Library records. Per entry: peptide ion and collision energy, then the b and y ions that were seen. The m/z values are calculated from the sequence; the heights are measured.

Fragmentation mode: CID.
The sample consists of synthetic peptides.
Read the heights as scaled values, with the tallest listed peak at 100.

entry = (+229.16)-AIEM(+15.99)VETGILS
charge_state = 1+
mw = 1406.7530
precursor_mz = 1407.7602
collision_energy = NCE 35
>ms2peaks
picco 414.291: 2 b(2)
picco 543.334: 8 b(3)
picco 690.369: 6 b(4)
picco 789.438: 11 b(5)
picco 918.480: 19 b(6)
picco 994.476: 4 y(9)
picco 1019.528: 20 b(7)
picco 1076.550: 27 b(8)
picco 1189.634: 100 b(9)
picco 1302.718: 88 b(10)
$$$$

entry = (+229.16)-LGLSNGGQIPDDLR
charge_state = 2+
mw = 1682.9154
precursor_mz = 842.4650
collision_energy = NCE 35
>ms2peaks
picco 288.203: 73 y(2)
picco 343.254: 10 b(1)
picco 400.276: 11 b(2)
picco 403.230: 17 y(3)
picco 457.241: 1 y(8)(2+)
picco 485.751: 3 y(9)(2+)
picco 513.360: 11 b(3)
picco 518.257: 2 y(4)
picco 542.773: 2 y(10)(2+)
picco 586.289: 5 y(11)(2+)
picco 600.392: 8 b(4)
picco 615.310: 34 y(5)
picco 714.435: 18 b(5)
picco 728.394: 8 y(6)
picco 771.456: 9 b(6)
picco 913.474: 5 y(8)
picco 956.536: 36 b(8)
picco 970.495: 10 y(9)
picco 1069.620: 68 b(9)
picco 1084.538: 9 y(10)
picco 1166.673: 2 b(10)
picco 1171.570: 17 y(11)
picco 1281.700: 37 b(11)
picco 1284.654: 4 y(12)
picco 1341.676: 20 y(13)
picco 1396.727: 100 b(12)
picco 1509.811: 7 b(13)
$$$$

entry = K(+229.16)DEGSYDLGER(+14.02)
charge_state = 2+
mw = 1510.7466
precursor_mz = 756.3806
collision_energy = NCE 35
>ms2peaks
picco 318.177: 4 y(2)
picco 373.698: 1 b(5)(2+)
picco 375.199: 3 y(3)
picco 383.690: 1 y(6)(2+)
picco 427.206: 1 y(7)(2+)
picco 455.717: 5 y(8)(2+)
picco 473.292: 35 b(2)
picco 488.283: 72 y(4)
picco 512.743: 13 b(7)(2+)
picco 569.285: 3 b(8)(2+)
picco 577.752: 2 y(10)(2+)
picco 597.796: 4 b(9)(2+)
picco 602.335: 13 b(3)
picco 603.310: 6 y(5)
picco 659.356: 5 b(4)
picco 662.317: 16 b(10)(2+)
picco 766.373: 2 y(6)
picco 909.452: 5 b(6)
picco 910.427: 19 y(8)
picco 1024.479: 100 b(7)
picco 1039.469: 34 y(9)
picco 1137.562: 11 b(8)
picco 1154.496: 3 y(10)
picco 1194.584: 6 b(9)
picco 1323.627: 29 b(10)
$$$$

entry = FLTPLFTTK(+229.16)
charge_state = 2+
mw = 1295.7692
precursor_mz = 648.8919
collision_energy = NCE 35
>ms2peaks
picco 261.160: 7 b(2)
picco 362.207: 11 b(3)
picco 376.276: 27 y(1)
picco 459.260: 3 b(4)
picco 468.292: 100 y(6)(2+)
picco 477.323: 35 y(2)
picco 518.816: 68 y(7)(2+)
picco 572.344: 11 b(5)
picco 578.371: 26 y(3)
picco 719.413: 11 b(6)
picco 725.440: 14 y(4)
picco 838.524: 2 y(5)
picco 921.508: 11 b(8)
picco 935.576: 46 y(6)
picco 1036.624: 2 y(7)
$$$$

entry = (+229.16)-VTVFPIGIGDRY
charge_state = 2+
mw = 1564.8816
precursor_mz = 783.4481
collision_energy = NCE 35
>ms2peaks
picco 329.239: 38 b(1)
picco 338.182: 40 y(2)
picco 430.286: 42 b(2)
picco 510.231: 7 y(4)
picco 529.355: 62 b(3)
picco 619.332: 1 y(11)(2+)
picco 623.315: 4 y(5)
picco 676.423: 89 b(4)
picco 680.336: 19 y(6)
picco 692.911: 47 b(11)(2+)
picco 773.476: 1 b(5)
picco 793.420: 4 y(7)
picco 886.560: 27 b(6)
picco 890.473: 89 y(8)
picco 943.581: 22 b(7)
picco 1037.542: 70 y(9)
picco 1056.666: 22 b(8)
picco 1113.687: 4 b(9)
picco 1136.610: 28 y(10)
picco 1228.714: 46 b(10)
picco 1237.658: 100 y(11)
$$$$

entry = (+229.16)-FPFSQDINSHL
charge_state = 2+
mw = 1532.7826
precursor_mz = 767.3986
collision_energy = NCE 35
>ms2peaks
picco 269.161: 9 y(2)
picco 349.677: 6 y(6)(2+)
picco 356.193: 6 y(3)
picco 377.239: 23 b(1)
picco 470.236: 9 y(4)
picco 530.757: 3 y(9)(2+)
picco 579.283: 6 y(10)(2+)
picco 583.320: 17 y(5)
picco 621.360: 9 b(3)
picco 698.347: 6 y(6)
picco 701.851: 100 b(10)(2+)
picco 708.392: 6 b(4)
picco 836.450: 9 b(5)
picco 913.437: 6 y(8)
picco 951.477: 46 b(6)
picco 1064.561: 23 b(7)
picco 1157.559: 29 y(10)
picco 1178.604: 26 b(8)
picco 1265.636: 34 b(9)
$$$$

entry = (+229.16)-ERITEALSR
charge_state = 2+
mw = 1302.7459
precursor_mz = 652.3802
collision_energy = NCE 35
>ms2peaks
picco 262.151: 3 y(2)
picco 338.685: 4 y(6)(2+)
picco 359.213: 17 b(1)
picco 365.226: 1 b(4)(2+)
picco 375.235: 3 y(3)
picco 429.748: 9 b(5)(2+)
picco 446.272: 100 y(4)
picco 465.266: 14 b(6)(2+)
picco 473.277: 72 y(8)(2+)
picco 515.314: 15 b(2)
picco 521.808: 22 b(7)(2+)
picco 565.324: 37 b(8)(2+)
picco 575.315: 22 y(5)
picco 628.398: 13 b(3)
picco 676.362: 11 y(6)
picco 729.446: 9 b(4)
picco 789.446: 33 y(7)
picco 858.488: 66 b(5)
picco 929.525: 11 b(6)
picco 945.548: 7 y(8)
picco 1042.609: 15 b(7)
picco 1129.641: 31 b(8)
$$$$

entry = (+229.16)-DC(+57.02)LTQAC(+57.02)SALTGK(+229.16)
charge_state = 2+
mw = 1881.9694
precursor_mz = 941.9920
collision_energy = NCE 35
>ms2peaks
picco 345.197: 37 b(1)
picco 376.276: 22 y(1)
picco 433.297: 54 y(2)
picco 505.228: 49 b(2)
picco 534.345: 78 y(3)
picco 618.312: 49 b(3)
picco 633.340: 2 y(10)(2+)
picco 647.429: 54 y(4)
picco 689.882: 2 y(11)(2+)
picco 718.466: 40 y(5)
picco 719.360: 54 b(4)
picco 805.498: 66 y(6)
picco 847.418: 89 b(5)
picco 918.455: 76 b(6)
picco 965.529: 83 y(7)
picco 1036.566: 100 y(8)
picco 1078.486: 38 b(7)
picco 1164.624: 59 y(9)
picco 1165.518: 42 b(8)
picco 1236.555: 48 b(9)
picco 1265.672: 82 y(10)
picco 1349.639: 61 b(10)
picco 1378.756: 22 y(11)
picco 1450.687: 30 b(11)
picco 1507.708: 12 b(12)
picco 1538.787: 48 y(12)
$$$$

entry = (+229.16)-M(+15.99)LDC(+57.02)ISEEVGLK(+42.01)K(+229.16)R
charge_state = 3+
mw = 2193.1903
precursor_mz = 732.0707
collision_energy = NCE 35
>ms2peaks
picco 351.745: 1 y(3)(2+)
picco 377.206: 14 b(1)
picco 408.287: 3 y(4)(2+)
picco 436.798: 6 y(5)(2+)
picco 486.332: 41 y(6)(2+)
picco 490.290: 8 b(2)
picco 532.377: 4 y(2)
picco 550.853: 25 y(7)(2+)
picco 605.317: 19 b(3)
picco 615.374: 3 y(8)(2+)
picco 658.890: 11 y(9)(2+)
picco 702.482: 11 y(3)
picco 715.432: 12 y(10)(2+)
picco 765.347: 3 b(4)
picco 795.448: 100 y(11)(2+)
picco 815.566: 7 y(4)
picco 831.918: 2 b(12)(2+)
picco 852.961: 17 y(12)(2+)
picco 872.588: 13 y(5)
picco 878.431: 6 b(5)
picco 909.503: 25 y(13)(2+)
picco 965.463: 3 b(6)
picco 971.656: 4 y(6)
picco 1010.547: 35 b(13)(2+)
picco 1094.506: 6 b(7)
picco 1100.699: 3 y(7)
picco 1223.549: 10 b(8)
picco 1322.617: 5 b(9)
picco 1379.638: 2 b(10)
picco 1492.723: 2 b(11)
picco 1662.828: 1 b(12)
$$$$

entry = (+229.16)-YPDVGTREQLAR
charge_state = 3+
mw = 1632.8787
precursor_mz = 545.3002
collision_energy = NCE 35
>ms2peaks
picco 175.119: 1 y(1)
picco 393.234: 3 b(1)
picco 487.299: 2 y(4)
picco 509.780: 2 b(7)(2+)
picco 515.294: 100 y(9)(2+)
picco 574.301: 1 b(8)(2+)
picco 605.313: 50 b(3)
picco 616.341: 1 y(5)
picco 621.333: 3 y(11)(2+)
picco 638.330: 1 b(9)(2+)
picco 694.872: 2 b(10)(2+)
picco 730.391: 4 b(11)(2+)
$$$$